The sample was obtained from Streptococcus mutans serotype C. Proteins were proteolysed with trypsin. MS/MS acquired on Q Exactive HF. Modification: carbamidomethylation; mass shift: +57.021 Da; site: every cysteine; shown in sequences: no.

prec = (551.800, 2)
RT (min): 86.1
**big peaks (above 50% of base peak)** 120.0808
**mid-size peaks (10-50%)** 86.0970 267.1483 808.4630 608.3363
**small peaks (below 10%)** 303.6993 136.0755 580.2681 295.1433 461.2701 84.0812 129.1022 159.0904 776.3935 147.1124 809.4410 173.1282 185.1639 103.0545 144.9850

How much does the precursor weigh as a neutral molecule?
It is 1101.585 Da, since (m/z − 1.00728) × 2 gives that value.

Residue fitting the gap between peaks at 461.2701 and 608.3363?
The interval measures 147.0662 and matches phenylalanine (F), residue mass 147.0684.

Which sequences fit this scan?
{"FFSLFTNVK": "high"}

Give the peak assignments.
ion	m/z
y1	147.1124
y4	461.2701
y5	608.3363
b2	295.1433
y1-H2O	129.1022
a2	267.1483
imm(K-NH3)	84.0812
imm(L/I)	86.0970
imm(F)	120.0808